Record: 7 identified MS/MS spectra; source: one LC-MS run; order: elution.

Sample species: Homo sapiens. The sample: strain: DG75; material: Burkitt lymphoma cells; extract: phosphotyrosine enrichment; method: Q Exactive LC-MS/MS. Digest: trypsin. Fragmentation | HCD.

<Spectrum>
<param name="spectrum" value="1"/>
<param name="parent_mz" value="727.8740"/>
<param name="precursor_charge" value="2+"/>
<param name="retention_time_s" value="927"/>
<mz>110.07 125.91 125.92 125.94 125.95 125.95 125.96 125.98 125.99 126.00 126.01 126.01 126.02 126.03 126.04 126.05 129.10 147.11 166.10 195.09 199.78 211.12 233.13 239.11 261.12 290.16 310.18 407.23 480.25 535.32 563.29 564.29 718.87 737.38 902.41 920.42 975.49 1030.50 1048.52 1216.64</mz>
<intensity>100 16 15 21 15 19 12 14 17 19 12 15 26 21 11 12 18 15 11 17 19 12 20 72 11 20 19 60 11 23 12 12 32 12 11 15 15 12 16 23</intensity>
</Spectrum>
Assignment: HTLQTHSDKPYK - firm, 99%
What each peak is: [(147.11, "y1"), (310.18, "y2"), (407.23, "y3"), (535.32, "y4"), (737.38, "y6"), (975.49, "y8"), (1216.64, "y10"), (239.11, "b2"), (480.25, "b4"), (920.42, "b8"), (1048.52, "b9"), (129.10, "y1-18"), (563.29, "b5-18"), (902.41, "b8-18"), (1030.50, "b9-18"), (211.12, "a2"), (718.87, "precursor-18^2+"), (233.13, "int PY-28"), (261.12, "int PY"), (110.07, "imm H")]

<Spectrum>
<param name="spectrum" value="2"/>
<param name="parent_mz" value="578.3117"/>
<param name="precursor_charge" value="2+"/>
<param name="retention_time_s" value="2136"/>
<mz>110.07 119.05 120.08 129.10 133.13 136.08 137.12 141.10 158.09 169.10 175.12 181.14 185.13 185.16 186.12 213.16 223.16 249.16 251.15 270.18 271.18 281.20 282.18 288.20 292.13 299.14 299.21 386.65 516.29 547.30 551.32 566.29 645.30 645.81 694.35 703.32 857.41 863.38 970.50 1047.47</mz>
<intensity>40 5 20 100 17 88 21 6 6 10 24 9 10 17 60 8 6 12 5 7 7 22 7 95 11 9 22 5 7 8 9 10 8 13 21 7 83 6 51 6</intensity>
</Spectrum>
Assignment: GKIYQYDLR - firm, 99%
What each peak is: [(175.12, "y1"), (288.20, "y2"), (566.29, "y4"), (694.35, "y5"), (857.41, "y6"), (970.50, "y7"), (186.12, "b2"), (299.21, "b3"), (158.09, "y1-17"), (271.18, "y2-17"), (169.10, "b2-17"), (281.20, "b3-18"), (282.18, "b3-17"), (292.13, "int YQ"), (136.08, "imm Y")]

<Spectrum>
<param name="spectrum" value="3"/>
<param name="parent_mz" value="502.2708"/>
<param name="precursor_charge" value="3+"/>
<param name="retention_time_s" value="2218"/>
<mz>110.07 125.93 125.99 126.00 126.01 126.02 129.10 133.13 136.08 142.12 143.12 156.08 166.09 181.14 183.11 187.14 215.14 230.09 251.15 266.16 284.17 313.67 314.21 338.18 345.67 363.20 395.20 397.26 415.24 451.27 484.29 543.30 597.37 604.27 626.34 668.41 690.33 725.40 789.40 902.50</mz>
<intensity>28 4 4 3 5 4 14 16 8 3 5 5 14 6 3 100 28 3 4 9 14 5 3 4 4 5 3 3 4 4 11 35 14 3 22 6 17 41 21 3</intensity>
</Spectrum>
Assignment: TLKDYN(deam)TALSLHK - firm, 98%
What each peak is: [(284.17, "y2"), (397.26, "y3"), (484.29, "y4"), (597.37, "y5"), (668.41, "y6"), (215.14, "b2"), (129.10, "y1-18"), (266.16, "y2-18"), (187.14, "a2"), (251.15, "int LH"), (314.21, "int LSL"), (338.18, "int SLH"), (451.27, "int LSLH"), (110.07, "imm H"), (136.08, "imm Y")]

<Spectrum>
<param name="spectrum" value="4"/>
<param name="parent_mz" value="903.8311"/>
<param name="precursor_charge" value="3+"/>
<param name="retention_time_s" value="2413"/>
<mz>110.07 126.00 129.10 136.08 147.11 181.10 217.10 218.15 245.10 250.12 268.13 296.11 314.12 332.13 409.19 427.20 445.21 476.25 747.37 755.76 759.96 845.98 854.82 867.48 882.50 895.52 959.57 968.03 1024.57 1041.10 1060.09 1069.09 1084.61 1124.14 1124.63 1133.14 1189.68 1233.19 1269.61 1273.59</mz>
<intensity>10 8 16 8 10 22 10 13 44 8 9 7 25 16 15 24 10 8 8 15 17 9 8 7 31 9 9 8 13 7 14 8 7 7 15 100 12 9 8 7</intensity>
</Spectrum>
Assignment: M(ox)PSLPSYKVGDKIATRKAYGQALAK - good, 90%
What each peak is: [(147.11, "y1"), (218.15, "y2"), (759.96, "y14^2+"), (845.98, "y16^2+"), (895.52, "y17^2+"), (959.57, "y18^2+"), (1041.10, "y19^2+"), (1084.61, "y20^2+"), (1133.14, "y21^2+"), (1189.68, "y22^2+"), (1233.19, "y23^2+"), (854.82, "y24^3+"), (245.10, "b2"), (332.13, "b3"), (445.21, "b4"), (129.10, "y1-18"), (1124.14, "y21-18^2+"), (1124.63, "y21-17^2+"), (181.10, "b2-64"), (268.13, "b3-64"), (314.12, "b3-18"), (427.20, "b4-18"), (217.10, "a2"), (882.50, "precursor-64^3+"), (476.25, "int PSYK"), (136.08, "imm Y")]

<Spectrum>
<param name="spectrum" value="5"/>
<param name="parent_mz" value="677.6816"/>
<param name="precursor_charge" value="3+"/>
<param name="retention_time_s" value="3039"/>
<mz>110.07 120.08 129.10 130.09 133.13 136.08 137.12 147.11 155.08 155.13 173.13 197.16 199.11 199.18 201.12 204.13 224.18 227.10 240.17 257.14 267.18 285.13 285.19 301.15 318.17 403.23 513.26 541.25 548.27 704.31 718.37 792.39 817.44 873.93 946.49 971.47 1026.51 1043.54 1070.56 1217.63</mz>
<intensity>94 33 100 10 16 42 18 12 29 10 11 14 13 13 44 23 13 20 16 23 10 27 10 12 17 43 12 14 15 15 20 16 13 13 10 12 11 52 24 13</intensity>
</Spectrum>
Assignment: (carb)-KLYGAQFHPEVGLTENGK - firm, 99%
What each peak is: [(147.11, "y1"), (204.13, "y2"), (318.17, "y3"), (548.27, "y5"), (718.37, "y7"), (817.44, "y8"), (946.49, "y9"), (1043.54, "y10"), (792.39, "y15^2+"), (873.93, "y16^2+"), (285.19, "b2"), (129.10, "y1-18"), (130.09, "y1-17"), (301.15, "y3-17"), (1026.51, "y10-17"), (267.18, "b2-18"), (971.47, "b8-17"), (199.11, "int PE-28"), (227.10, "int PE"), (257.14, "int FH-28"), (285.13, "int FH"), (110.07, "imm H"), (120.08, "imm F"), (136.08, "imm Y")]

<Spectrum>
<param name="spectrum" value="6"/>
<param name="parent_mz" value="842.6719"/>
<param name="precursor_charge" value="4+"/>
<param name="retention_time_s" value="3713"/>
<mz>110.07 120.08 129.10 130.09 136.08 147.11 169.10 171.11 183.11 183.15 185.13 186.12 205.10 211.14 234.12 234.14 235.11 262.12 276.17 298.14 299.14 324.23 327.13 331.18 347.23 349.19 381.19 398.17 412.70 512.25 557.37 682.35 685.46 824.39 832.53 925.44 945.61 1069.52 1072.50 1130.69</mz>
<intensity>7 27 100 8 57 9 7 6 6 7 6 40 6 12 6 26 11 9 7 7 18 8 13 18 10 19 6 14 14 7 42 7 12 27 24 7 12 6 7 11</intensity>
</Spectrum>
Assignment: GKYYAVNFPM(ox)RDGIDDESYGQIFKPIISK - good, 90%
What each peak is: [(147.11, "y1"), (234.14, "y2"), (347.23, "y3"), (557.37, "y5"), (685.46, "y6"), (832.53, "y7"), (945.61, "y8"), (1130.69, "y10"), (186.12, "b2"), (349.19, "b3"), (512.25, "b4"), (682.35, "b6"), (129.10, "y1-18"), (130.09, "y1-17"), (169.10, "b2-17"), (331.18, "b3-18"), (171.11, "int AV"), (183.15, "int PI-28"), (211.14, "int PI"), (234.12, "int NF-28"), (235.11, "int YA"), (262.12, "int NF"), (276.17, "int FK"), (299.14, "int YY-28"), (324.23, "int PII"), (327.13, "int YY"), (398.17, "int YYA"), (120.08, "imm F"), (136.08, "imm Y")]

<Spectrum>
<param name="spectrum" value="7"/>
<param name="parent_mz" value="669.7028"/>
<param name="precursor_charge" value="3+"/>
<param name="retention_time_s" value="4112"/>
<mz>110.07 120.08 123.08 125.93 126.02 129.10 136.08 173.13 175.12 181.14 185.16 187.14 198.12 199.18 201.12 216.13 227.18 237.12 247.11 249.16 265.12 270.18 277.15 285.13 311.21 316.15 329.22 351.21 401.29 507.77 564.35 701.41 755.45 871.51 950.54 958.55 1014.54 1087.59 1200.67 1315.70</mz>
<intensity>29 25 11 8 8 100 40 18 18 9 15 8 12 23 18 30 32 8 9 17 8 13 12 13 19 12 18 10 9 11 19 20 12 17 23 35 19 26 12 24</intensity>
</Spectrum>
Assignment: SKLYTVDLESGLHYLLR - firm, 99%
What each peak is: [(175.12, "y1"), (401.29, "y3"), (564.35, "y4"), (701.41, "y5"), (351.21, "y5^2+"), (871.51, "y7"), (958.55, "y8"), (1087.59, "y9"), (1200.67, "y10"), (1315.70, "y11"), (216.13, "b2"), (329.22, "b3"), (198.12, "b2-18"), (311.21, "b3-18"), (173.13, "int TV-28"), (199.18, "int LL-28"), (201.12, "int TV"), (227.18, "int LL"), (237.12, "int YT-28"), (247.11, "int YT-18"), (249.16, "int LY-28"), (265.12, "int YT"), (277.15, "int LY"), (316.15, "int TVD"), (110.07, "imm H"), (136.08, "imm Y")]